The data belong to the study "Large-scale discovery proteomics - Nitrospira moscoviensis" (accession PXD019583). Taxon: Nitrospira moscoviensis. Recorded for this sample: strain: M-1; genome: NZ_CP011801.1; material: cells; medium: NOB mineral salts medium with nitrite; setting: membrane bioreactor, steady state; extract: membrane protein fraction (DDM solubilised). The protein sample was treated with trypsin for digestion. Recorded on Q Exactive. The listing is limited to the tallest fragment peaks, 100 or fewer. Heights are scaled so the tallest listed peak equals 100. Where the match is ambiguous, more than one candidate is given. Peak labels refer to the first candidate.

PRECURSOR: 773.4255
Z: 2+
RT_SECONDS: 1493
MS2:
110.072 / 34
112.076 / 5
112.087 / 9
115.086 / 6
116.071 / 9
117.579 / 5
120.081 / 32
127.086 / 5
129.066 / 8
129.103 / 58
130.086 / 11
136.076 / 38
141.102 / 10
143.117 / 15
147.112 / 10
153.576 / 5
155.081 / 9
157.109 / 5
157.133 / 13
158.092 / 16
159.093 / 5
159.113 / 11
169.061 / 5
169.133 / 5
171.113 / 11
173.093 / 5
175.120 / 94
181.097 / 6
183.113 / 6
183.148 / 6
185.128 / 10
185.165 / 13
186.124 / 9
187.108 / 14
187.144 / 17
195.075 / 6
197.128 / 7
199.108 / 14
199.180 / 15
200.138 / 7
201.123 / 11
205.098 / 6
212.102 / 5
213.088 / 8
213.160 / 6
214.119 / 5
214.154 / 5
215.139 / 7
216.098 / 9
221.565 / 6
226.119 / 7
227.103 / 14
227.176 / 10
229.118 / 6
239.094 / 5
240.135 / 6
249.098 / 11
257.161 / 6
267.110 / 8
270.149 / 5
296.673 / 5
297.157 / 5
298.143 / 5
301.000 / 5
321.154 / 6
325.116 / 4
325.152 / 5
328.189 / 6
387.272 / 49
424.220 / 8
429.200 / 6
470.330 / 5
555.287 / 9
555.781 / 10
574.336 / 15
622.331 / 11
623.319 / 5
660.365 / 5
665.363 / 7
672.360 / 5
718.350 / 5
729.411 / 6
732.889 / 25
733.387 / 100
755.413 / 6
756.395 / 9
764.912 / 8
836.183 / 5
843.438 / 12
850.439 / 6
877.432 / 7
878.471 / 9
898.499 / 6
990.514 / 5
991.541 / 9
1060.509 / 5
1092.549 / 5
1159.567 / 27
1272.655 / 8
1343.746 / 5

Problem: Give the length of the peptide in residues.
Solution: Its length is 13 residues.

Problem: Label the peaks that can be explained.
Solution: 175.120 = y1 +R | 387.272 = y3 +IV | 665.363 = y5 +YD | 878.471 = y7 +NV | 991.541 = y8 +L | 574.336 = y9²⁺ +R | 187.108 = b2 +VS | 555.287 = b5 +PDR | 1159.567 = b10 | 1272.655 = b11 +I | 157.109 = y1-H2O | 158.092 = y1-NH3 | 257.161 = y2-NH3 | 159.113 = a2 | 764.912 = precursor-NH3²⁺ | 328.189 = DIV internal | 112.087 = Imm-R-NH3 | 136.076 = Imm-Y

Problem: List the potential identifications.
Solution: VSPDRLNVYDIVR [confident, 99%]